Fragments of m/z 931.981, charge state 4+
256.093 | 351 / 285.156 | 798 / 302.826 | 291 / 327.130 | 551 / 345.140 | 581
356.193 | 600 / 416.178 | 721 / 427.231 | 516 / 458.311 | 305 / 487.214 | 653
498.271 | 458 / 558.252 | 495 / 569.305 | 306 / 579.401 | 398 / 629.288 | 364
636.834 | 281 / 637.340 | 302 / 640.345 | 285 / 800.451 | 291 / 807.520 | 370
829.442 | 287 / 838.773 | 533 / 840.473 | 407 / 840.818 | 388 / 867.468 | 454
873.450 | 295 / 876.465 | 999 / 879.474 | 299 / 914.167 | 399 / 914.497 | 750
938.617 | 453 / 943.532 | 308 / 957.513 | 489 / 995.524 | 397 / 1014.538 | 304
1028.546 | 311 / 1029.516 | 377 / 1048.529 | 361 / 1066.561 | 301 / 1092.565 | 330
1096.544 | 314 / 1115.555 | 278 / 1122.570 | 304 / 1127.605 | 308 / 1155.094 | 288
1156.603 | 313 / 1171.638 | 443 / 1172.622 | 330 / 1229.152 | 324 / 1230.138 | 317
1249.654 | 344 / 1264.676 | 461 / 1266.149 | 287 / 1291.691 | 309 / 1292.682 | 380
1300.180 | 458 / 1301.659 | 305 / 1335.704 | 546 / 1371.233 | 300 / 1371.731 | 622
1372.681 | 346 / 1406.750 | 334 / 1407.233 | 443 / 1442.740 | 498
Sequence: [Acetyl]-GSSAAAAAAAAAAAAAADSAQWLSVKEETIFLHDGLIR
Assignment confidence: very likely, 90%
Modifications: acetylation on the N-terminus; Calculated mass: 3723.8857 Da; Explained intensity: 40%; Bonds covered: 15 of 37; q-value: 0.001; Taxon: Mus musculus; Measured neutral mass: 3723.895 Da; Order taken from the database: G1-A4, S19-Q21, W22-K26, E27-D34, G35-R38
Fragment matches:
y4: 458.311
y12: 1442.740
y17^2: 1028.546
y20^2: 1171.638
y21^2: 1229.152
y22^2: 1264.676
y23^2: 1300.180
y24^2: 1335.704
y25^2: 1371.233
y25^3: 914.497
y26^2: 1406.750
y34^3: 1127.605
b4: 345.140
b5: 416.178
b6: 487.214
b7: 558.252
b8: 629.288
y23-17^2: 1291.691
b3-18: 256.093
b4-18: 327.130
internal-AAAA: 285.156
y25^2+i: 1371.731

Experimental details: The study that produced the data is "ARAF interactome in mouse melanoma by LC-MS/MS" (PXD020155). The sample is from Mus musculus. Recorded for this sample: strain: NRAS-mutated mouse melanoma cells; material: cultured melanoma cells; medium: HAM F-12 with 10% fetal bovine serum; extract: anti-ARAF immunoprecipitation, on-bead tryptic digest. The proteins underwent trypsin digestion. For these measurements the instrument was Q Exactive HF-X and fragmentation was done by HCD.